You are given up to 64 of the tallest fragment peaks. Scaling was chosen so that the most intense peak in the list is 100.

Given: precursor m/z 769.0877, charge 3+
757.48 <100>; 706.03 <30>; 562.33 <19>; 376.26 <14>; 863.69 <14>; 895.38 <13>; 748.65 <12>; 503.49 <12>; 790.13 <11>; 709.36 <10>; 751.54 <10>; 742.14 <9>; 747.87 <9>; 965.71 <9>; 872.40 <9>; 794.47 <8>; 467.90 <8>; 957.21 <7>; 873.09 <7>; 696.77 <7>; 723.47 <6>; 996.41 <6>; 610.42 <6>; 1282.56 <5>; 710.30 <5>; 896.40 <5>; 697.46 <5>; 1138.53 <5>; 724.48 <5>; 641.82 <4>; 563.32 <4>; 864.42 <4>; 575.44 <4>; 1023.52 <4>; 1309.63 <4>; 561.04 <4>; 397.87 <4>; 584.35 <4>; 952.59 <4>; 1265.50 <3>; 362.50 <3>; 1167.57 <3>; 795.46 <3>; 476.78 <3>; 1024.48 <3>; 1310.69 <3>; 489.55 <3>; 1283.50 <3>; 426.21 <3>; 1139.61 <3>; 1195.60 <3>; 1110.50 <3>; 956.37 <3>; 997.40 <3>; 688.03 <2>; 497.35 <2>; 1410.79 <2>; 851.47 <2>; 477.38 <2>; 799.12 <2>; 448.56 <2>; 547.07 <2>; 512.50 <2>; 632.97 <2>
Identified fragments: 376.26 = y_1 +K(tmt); 562.33 = y_2 +W; 709.36 = y_3 +M(ox); 895.38 = y_4 +W; 996.41 = y_5 +T; 1110.50 = y_6 +N; 1167.57 = y_7 +G; 584.35 = y_7^2+; 1282.56 = y_8 +D; 641.82 = y_8^2+; 497.35 = b_3 +(tmt)-APV; 610.42 = b_4 +L; 723.47 = b_5 +L; 794.47 = b_6 +A; 851.47 = b_7 +G; 952.59 = b_8 +T; 476.78 = b_8^2+; 1023.52 = b_9 +A; 1195.60 = b_11 +DG; 1309.63 = b_12 +N; 1410.79 = b_13 +T; 706.03 = b_13^2+; 872.40 = b_15^2+ +WM(ox); 965.71 = b_16^2+ +W; 467.90 = b_8-18^2+; 503.49 = b_9-18^2+; 790.13 = b_14-18^2+; 863.69 = b_15-18^2+; 563.32 = y_2 M+1; 710.30 = y_3 M+1; 795.46 = b_6 M+1; 896.40 = y_4 M+1; 997.40 = y_5 M+1; 1024.48 = b_9 M+1; 1283.50 = y_8 M+1; 1310.69 = b_12 M+1
Proposed sequence: (tmt)-APVLLAGTADGNTWM(ox)WK(tmt)
Confidence: 99%
Other possibilities: -
Modified residues: a TMT 6/10/11-plex tag on the N-terminus, oxidation on M15 and a TMT 6/10/11-plex tag on K17 | Chemical formula: C100[13C]8H167N23[15N]2O28S | Precursor error: +3.1 ppm | Matched intensity: 52% | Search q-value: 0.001 | From protein: Angio-associated migratory cell protein (AAMP, Q13685) | Observed mass: 2304.241 Da

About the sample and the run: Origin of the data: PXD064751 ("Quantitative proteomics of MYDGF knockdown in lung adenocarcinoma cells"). The sample analysed here came from Homo sapiens. The study examines which biological processes MYDGF regulates in lung cells, following its identification as a candidate regulator in EGFR wild-type lung adenocarcinoma. Cells from a normal lung fibroblast line, an EGFR wild-type and an EGFR-mutant adenocarcinoma line were treated with control or MYDGF siRNA and compared by TMT 6-plex proteomics. All six runs are strong cation exchange fractions of one pooled TMT mix. The digestion used trypsin. MS2 spectra: CID, acquired on Orbitrap Fusion Lumos. Fragment m/z values are accurate only to about 0.5.